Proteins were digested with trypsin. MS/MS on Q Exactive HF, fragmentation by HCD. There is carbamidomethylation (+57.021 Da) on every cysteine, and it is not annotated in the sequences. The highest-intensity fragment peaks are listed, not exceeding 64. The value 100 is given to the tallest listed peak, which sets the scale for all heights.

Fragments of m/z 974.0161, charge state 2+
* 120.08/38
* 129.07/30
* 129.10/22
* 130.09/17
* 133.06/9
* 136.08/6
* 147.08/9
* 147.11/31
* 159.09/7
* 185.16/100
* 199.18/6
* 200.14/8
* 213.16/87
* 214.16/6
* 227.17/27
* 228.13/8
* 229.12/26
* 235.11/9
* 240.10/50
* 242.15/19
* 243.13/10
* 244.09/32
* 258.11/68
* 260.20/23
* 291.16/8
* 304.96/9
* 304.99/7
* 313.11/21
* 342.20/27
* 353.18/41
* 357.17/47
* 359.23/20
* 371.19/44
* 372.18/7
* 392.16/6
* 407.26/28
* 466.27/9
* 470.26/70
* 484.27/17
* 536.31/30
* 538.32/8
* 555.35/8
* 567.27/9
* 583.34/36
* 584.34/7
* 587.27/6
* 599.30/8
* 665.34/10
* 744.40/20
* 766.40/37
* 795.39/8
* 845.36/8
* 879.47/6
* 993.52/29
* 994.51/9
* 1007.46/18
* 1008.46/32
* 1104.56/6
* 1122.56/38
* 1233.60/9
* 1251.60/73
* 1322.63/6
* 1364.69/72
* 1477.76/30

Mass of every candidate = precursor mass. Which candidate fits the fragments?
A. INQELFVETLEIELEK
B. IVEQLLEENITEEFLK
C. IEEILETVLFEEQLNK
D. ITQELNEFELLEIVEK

Which one? B, IVEQLLEENITEEFLK. Matches among the b and y ions: 2 for A, 16 for B, 3 for C and 1 for D.

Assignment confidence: 99%
Fragment ions:
ion	m/z
a2	185.16
b2	213.16
y10	1251.60
y11	1364.69
b4	470.26
int(EQ)	258.11
int(EQ-H2O)	240.10
int(VEQ)	357.17
int(EQL)	371.19
int(EQL-H2O)	353.18
immonium F	120.08
y9	1122.56
y6	766.40
b5	583.34
int(EN)	244.09
y1	147.11
y4	536.31
y12	1477.76
y8	993.52
y3	407.26
int(LL)	227.17
b3	342.20
int(VE)	229.12
y2	260.20
y1-H2O	129.10
int(QL)	242.15
y1-NH3	130.09
int(EQLL)	484.27
y5	665.34
int(LE)	243.13
y10-H2O	1233.60
int(NI-CO)	200.14
int(NI)	228.13
a5	555.35
y7	879.47
y9-H2O	1104.56
int(LL-CO)	199.18